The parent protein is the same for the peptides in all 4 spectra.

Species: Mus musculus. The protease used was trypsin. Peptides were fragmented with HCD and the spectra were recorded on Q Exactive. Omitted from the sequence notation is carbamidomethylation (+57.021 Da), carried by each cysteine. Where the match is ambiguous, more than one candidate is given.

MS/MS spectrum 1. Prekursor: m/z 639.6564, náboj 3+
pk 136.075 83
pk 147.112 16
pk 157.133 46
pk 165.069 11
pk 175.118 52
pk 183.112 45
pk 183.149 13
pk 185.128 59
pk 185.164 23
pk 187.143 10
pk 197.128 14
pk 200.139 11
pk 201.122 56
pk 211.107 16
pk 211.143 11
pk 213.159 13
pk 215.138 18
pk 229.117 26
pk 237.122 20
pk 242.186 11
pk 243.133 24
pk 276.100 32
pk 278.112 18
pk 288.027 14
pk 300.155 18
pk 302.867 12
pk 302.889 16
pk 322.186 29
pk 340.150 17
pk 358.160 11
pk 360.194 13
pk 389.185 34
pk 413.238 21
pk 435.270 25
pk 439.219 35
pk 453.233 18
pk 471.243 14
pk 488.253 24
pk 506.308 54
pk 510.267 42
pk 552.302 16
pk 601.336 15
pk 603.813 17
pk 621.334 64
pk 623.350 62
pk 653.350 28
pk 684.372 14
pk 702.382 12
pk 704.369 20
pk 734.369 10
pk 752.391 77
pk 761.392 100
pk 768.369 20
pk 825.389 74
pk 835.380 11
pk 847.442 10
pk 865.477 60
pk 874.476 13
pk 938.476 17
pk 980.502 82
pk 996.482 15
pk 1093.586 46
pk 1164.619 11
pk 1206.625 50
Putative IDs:
  VLM[+15.9949]QITYNLGM[+15.9949]DAIFR (confidence 0.99)
Fragment ions: 136.075 (immonium Y), 175.118 (y1), 185.164 (a2), 213.159 (b2), 300.155 (int. DAI), 322.186 (y2), 360.194 (b3), 389.185 (int. LM[+15.9949]Q), 435.270 (y3), 488.253 (b4), 506.308 (y4), 601.336 (b5), 621.334 (y5), 684.372 (b6-H2O), 702.382 (b6), 704.369 (y6-CH4SO), 761.392 (y7-CH4SO), 768.369 (y6), 825.389 (y7), 847.442 (b7-H2O), 874.476 (y8-CH4SO), 938.476 (y8)
Likely co-fragmented peptide: LALDIEIATYR/2 at m/z 639.36, with 185.128 (b2), 413.238 (b4), 510.267 (y4), 623.350 (y5), 752.391 (y6), 865.477 (y7), 980.502 (y8), 1093.586 (y9), 1164.619 (y10)

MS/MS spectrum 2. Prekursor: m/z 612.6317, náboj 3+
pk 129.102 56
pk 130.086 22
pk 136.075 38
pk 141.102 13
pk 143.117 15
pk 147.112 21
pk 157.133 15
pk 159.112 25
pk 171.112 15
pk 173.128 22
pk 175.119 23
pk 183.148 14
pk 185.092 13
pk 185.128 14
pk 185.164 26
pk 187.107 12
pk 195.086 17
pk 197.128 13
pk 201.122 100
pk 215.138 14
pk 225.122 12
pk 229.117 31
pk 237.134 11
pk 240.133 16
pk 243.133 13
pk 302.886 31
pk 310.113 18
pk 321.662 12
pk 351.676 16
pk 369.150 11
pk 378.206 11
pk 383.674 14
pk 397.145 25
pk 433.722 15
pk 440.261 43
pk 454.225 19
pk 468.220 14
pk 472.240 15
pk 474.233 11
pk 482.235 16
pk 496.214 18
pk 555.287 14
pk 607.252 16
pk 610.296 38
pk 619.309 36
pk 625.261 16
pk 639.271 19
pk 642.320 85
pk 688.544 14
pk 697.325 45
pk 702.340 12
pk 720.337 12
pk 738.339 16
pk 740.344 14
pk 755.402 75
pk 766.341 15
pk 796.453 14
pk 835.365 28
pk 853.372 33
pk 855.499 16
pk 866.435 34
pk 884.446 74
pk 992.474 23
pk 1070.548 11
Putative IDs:
  DLKDFM[+15.9949]SVELSDGHVK (confidence 0.99)
Fragment ions: 129.102 (y1-H2O), 130.086 (y1-NH3), 147.112 (y1), 159.112 (int. SV-CO), 187.107 (int. SV), 195.086 (int. GH), 201.122 (a2), 215.138 (int. EL-CO), 225.122 (int. EL-H2O), 229.117 (b2), 237.134 (int. HV), 243.133 (int. EL), 310.113 (int. DGH), 321.662 (y6 2+), 378.206 (y7 2+), 383.674 (b6 2+), 397.145 (int. SDGH), 433.722 (y8-H2O 2+), 440.261 (y4), 454.225 (b4-H2O), 472.240 (b4), 555.287 (y5), 619.309 (b5), 642.320 (y6), 702.340 (b6-CH4SO), 740.344 (y13 2+), 755.402 (y7), 766.341 (b6), 835.365 (b7-H2O), 853.372 (b7), 866.435 (y8-H2O), 884.446 (y8), 1070.548 (y10)

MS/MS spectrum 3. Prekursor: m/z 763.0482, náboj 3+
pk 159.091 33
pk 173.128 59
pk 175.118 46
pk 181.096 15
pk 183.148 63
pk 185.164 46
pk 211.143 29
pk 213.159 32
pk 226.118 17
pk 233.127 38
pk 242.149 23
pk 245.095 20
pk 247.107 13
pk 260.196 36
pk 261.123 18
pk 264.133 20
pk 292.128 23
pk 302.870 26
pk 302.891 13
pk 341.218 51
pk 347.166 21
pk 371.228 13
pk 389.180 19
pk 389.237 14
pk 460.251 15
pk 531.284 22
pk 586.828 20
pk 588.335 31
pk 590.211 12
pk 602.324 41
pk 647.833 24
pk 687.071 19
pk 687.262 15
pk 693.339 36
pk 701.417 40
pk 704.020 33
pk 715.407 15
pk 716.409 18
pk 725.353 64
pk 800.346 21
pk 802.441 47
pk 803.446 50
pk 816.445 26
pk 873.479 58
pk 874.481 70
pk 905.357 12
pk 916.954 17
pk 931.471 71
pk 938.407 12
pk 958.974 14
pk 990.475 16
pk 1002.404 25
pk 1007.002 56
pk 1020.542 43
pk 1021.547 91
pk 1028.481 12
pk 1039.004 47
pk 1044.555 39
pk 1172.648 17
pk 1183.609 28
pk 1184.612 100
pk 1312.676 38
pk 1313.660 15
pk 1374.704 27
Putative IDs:
  LPPM[+15.9949]SEELSDKIDDLAQEIK (confidence 0.99)
Fragment ions: 183.148 (a2), 211.143 (b2), 260.196 (y2), 371.228 (y3-H2O), 389.237 (y3), 586.828 (y10 2+), 588.335 (y5), 590.211 (int. PM[+15.9949]SEE), 687.262 (int. PPM[+15.9949]SEE), 701.417 (y6), 725.353 (y19 3+), 800.346 (b7), 816.445 (y7), 916.954 (y16 2+), 931.471 (y8), 990.475 (y17 2+), 1007.002 (y18-CH4SO 2+), 1039.004 (y18 2+), 1044.555 (y9), 1172.648 (y10), 1374.704 (y12)
Likely co-fragmented peptide: VIQYFASIAAIGDR/2 at m/z 762.41, with 175.118 (y1), 213.159 (b2), 341.218 (b3), 347.166 (y3), 460.251 (y4), 531.284 (y5), 602.324 (y6), 715.407 (y7), 802.441 (y8), 873.479 (y9), 1020.542 (y10), 1183.609 (y11)

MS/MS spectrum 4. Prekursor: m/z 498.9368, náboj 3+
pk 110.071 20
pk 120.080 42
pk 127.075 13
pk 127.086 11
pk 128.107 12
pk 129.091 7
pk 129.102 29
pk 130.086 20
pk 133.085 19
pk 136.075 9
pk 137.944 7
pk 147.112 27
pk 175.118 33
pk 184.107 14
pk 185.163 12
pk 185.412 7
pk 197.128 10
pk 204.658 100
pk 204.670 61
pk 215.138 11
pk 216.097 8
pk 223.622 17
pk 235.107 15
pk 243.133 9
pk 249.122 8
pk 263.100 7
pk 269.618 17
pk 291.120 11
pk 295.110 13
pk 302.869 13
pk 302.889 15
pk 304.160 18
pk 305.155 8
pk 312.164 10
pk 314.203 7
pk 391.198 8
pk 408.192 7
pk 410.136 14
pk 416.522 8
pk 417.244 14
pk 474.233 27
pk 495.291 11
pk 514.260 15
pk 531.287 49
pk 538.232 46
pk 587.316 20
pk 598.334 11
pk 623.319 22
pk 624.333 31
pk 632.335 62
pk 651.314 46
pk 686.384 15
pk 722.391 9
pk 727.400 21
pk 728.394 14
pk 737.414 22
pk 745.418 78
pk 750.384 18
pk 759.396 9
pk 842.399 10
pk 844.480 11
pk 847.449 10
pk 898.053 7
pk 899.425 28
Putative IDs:
  KDFM[+15.9949]IVLTNLER (confidence 0.99)
Fragment ions: 120.080 (immonium F), 175.118 (y1), 269.618 (b4 2+), 304.160 (y2), 391.198 (b3), 408.192 (int. FM[+15.9949]I), 410.136 (int. DFM[+15.9949]), 417.244 (y3), 474.233 (b4-CH4SO), 514.260 (y4-NH3), 531.287 (y4), 538.232 (b4), 587.316 (b10-H2O 2+), 623.319 (a5), 632.335 (y5), 651.314 (b5), 686.384 (b6-CH4SO), 722.391 (a6), 727.400 (y6-H2O), 728.394 (y6-NH3), 745.418 (y6), 750.384 (b6), 844.480 (y7)

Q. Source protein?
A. Laminin subunit alpha-2 (Lama2, Q60675).